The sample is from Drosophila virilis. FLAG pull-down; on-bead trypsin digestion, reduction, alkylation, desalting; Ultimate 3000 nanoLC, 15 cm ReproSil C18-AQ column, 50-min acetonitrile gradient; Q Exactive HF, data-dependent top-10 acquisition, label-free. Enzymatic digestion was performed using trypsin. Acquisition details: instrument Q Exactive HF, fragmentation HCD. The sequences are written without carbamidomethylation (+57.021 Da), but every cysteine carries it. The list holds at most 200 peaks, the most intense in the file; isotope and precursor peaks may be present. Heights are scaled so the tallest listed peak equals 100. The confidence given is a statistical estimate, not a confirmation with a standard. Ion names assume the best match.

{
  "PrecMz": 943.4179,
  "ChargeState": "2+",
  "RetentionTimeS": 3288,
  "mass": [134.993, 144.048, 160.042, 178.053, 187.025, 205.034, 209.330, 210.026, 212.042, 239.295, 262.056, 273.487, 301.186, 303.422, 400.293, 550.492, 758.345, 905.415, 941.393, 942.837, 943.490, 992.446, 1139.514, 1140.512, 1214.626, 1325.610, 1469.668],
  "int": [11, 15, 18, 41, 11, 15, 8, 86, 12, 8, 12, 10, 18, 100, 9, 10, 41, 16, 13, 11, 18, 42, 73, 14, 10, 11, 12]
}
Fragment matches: 1139.514 (y12); 992.446 (y11); 758.345 (y9); 301.186 (y3); 905.415 (y10); 1140.512 (y12 M+1); 1469.668 (y16); 1325.610 (y14)
Interpretation: ASSNGGSSVFSFGGGNGDGPK
How sure: 0.90
Modified residues: none | Monoisotopic mass: 1884.8238 Da | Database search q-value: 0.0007 | Source protein: Uncharacterized protein (Dvir\GJ10887, B4M473) | Residues: 695-715 | Organism: Drosophila virilis | Observed mass: 1884.821 Da | Order not shown by the fragments: A1-G5, G6-S7, S8-V9, G13-D18, G19-K21